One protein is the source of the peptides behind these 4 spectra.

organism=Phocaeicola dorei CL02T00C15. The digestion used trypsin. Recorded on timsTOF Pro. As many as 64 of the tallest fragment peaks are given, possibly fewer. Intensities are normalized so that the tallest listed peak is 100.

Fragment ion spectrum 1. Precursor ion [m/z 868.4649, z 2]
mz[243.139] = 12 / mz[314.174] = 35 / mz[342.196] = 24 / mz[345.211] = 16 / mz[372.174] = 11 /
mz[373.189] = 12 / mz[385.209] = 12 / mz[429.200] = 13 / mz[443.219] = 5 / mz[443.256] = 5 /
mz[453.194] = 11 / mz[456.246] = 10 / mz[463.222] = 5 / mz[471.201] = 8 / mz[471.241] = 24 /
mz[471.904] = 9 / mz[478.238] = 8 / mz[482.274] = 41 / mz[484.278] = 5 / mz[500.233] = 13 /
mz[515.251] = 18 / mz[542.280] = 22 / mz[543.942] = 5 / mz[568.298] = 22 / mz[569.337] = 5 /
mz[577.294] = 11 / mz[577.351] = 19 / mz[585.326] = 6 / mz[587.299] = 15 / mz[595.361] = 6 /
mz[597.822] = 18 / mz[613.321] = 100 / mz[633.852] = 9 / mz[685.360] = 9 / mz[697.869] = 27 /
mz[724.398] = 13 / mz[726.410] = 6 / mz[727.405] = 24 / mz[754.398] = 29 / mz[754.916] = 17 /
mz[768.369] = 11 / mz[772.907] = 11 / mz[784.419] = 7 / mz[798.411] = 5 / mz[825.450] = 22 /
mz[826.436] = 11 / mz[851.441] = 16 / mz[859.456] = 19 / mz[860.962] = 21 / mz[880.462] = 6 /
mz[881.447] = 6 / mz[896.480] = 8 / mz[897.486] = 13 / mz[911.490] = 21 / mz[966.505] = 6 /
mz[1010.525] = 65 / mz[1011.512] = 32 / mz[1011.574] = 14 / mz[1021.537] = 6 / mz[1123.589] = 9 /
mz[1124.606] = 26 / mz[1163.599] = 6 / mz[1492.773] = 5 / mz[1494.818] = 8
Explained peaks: y3 +TPK 345.21; y4 +H 482.27; y5 +I 595.36; y6 +E 724.40; y7 +T 825.45; y8 +A 896.48; y9 +N 1010.53; y10 +I 1123.59; y11++ +A 597.82; y13++ +EA 697.87; y14++ +L 754.40; b3 +VEL 342.20; b4 +E 471.24; b5 +A 542.28; b6 +A 613.32; b7 +I 726.41; b9 +NA 911.49; b14 1492.77; y5-H2O 577.35; a6 585.33; precursor-H2O++ 859.46; internal-ELE 372.17; internal-LEAA 385.21
Proposed sequence: VELEAAINATEIHTPK
Confidence: firm, 99%

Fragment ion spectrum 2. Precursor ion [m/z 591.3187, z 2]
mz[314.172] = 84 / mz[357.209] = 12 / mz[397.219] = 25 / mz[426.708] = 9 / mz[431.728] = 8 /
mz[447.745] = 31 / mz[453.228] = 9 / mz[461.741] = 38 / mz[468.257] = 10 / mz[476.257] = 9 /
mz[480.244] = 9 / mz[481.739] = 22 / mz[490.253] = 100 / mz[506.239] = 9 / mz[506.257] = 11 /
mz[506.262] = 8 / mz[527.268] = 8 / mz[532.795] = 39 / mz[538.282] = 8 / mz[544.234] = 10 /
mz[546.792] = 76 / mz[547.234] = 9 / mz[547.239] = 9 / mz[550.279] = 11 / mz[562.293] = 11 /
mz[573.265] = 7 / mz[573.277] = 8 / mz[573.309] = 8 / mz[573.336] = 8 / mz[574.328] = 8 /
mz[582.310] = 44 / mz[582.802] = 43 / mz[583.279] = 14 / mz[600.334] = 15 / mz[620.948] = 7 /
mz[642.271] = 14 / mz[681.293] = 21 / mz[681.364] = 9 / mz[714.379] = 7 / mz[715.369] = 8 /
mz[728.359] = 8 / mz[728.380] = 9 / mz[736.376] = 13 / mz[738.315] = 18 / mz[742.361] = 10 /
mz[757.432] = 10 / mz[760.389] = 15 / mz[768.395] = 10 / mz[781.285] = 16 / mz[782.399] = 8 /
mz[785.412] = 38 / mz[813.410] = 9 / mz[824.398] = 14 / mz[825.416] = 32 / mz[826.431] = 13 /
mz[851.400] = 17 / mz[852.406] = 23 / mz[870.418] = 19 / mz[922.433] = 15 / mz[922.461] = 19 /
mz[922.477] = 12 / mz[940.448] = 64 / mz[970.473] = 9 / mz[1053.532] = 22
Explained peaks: y4 397.22; y5 +A 468.26; y6 +N 582.31; y7 +V 681.36; y8 +S 768.40; y9 +G 825.42; y10 +D 940.45; y11 +I 1053.53; y11++ 527.27; b3 +KID 357.21; b6 +GSV 600.33; b7 +N 714.38; b8 +A 785.41; b9 +H 922.48; b9++ 461.74; b10++ +G 490.25; b11++ +I 546.79; y10-H2O 922.43; b9-NH3++ 453.23; b10-NH3++ 481.74; b11-NH3++ 538.28; precursor-NH3++ 582.80
Proposed sequence: KIDGSVNAHGIA
Confidence: firm, 99%

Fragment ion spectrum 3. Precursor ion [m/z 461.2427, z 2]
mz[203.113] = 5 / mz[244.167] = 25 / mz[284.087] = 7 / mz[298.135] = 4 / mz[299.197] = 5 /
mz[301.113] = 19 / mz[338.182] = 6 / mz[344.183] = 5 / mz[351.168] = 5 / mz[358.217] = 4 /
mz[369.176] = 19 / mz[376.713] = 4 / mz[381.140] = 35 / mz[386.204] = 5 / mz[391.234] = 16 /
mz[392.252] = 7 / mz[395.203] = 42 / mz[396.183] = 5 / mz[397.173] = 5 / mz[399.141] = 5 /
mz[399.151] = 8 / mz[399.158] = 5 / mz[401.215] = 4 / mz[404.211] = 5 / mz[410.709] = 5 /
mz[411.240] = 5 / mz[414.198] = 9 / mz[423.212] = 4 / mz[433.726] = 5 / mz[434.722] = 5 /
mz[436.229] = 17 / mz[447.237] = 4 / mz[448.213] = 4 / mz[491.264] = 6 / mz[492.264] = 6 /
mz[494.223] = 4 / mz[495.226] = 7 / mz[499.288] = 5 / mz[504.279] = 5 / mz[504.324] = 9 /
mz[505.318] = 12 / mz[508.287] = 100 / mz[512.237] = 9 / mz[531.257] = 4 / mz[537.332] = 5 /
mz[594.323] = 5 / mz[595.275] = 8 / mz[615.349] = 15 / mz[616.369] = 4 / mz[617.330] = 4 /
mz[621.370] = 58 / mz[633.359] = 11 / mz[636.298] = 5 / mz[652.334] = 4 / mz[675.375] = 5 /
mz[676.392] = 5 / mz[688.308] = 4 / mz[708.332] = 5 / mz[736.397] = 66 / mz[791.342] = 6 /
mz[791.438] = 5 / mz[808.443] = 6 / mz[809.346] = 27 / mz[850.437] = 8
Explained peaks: y2 +YR 338.18; y3 +G 395.20; y4 +L 508.29; y5 +I 621.37; y6 +D 736.40; y7 +N 850.44; b3 +AND 301.11; b4 +I 414.20; y4-NH3 491.26; b3-NH3 284.09; b4-H2O 396.18; b4-NH3 397.17; a4 386.20
Proposed sequence: ANDILGYR
Confidence: firm, 99%

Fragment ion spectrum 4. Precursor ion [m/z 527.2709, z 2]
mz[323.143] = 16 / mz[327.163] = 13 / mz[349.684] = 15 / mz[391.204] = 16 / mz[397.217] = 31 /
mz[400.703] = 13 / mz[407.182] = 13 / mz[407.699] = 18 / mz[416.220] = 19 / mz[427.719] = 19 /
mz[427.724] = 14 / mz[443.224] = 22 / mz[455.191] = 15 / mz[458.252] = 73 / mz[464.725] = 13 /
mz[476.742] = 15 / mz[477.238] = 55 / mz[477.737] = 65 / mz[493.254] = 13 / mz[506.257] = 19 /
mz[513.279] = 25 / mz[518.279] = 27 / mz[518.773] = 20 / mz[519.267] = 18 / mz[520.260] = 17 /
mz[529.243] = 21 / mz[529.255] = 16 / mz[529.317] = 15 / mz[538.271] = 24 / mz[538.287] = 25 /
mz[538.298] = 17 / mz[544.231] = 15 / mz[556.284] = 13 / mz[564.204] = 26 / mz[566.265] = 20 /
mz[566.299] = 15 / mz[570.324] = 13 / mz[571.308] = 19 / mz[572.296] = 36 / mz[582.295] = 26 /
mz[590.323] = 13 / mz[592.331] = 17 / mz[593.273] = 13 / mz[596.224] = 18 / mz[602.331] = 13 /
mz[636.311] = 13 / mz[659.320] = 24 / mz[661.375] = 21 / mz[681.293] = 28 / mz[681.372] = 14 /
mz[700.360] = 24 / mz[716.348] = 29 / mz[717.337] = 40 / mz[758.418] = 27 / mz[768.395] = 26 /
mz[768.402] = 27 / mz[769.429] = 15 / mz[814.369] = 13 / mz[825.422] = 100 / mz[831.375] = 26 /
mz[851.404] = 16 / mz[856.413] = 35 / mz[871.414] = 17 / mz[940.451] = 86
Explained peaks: y4 397.22; y6 +NA 582.30; y7 +V 681.37; y8 +S 768.40; y9 +G 825.42; y10 +D 940.45; b9 851.40
Proposed sequence: IDGSVNAHGIA
Confidence: firm, 99%

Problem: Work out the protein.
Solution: Malonyl CoA-acyl carrier protein transacylase (fabD, A0A5C6KSH2).

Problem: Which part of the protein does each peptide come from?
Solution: ANDILGYR (34-41), VELEAAINATEIHTPK (207-222), KIDGSVNAHGIA (284-295), IDGSVNAHGIA (285-295).

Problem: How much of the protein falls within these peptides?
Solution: Out of 295 residues, 36; that is 12%.